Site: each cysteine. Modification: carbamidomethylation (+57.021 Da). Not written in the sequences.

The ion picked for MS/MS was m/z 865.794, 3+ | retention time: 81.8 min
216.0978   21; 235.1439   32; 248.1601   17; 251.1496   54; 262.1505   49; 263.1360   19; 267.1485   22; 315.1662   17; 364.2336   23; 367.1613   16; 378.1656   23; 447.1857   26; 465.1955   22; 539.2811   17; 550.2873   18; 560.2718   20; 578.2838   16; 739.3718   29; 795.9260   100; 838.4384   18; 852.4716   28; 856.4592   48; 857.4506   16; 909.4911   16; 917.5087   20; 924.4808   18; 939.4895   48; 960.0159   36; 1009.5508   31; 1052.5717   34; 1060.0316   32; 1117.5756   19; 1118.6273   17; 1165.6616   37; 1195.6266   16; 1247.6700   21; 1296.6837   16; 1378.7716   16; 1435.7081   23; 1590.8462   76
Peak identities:
262.1505 → y2 +SR
739.3718 → y6
838.4384 → y7 +V
939.4895 → y8 +T
1052.5717 → y9 +I
1165.6616 → y10 +L
1378.7716 → y13 +GGV
1590.8462 → y15 +PD
795.9260 → y15^2
852.4716 → y16^2 +L
909.4911 → y17^2 +N
960.0159 → y18^2 +T
1009.5508 → y19^2 +V
263.1360 → b2 +VY
378.1656 → b3 +D
465.1955 → b4 +S
578.2838 → b5 +I
447.1857 → b4-H2O
560.2718 → b5-H2O
235.1439 → a2
550.2873 → a5
216.0978 → internal TN
315.1662 → internal VTN
539.2811 → internal PDGGVL
Leading candidate: VYDSIVTNLPDGGVLITVAYKDSR
Estimated probability: 99%
Lower-ranked matches: -
Formula: C116H187N29O38 | Bonds covered: 15 of 23
Probable co-eluting peptide: IHINPGMFTAAFTTAVIYREDTK (3+, m/z 866.11): y2 248.1601, b2 251.1496, b3 364.2336, y7 924.4808, y10 1195.6266, y11 1296.6837

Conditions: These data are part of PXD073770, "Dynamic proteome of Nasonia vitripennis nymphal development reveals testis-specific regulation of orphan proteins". Sampled organism(s): Nasonia vitripennis. The sample was digested using trypsin. Which instrument? Q Exactive HF.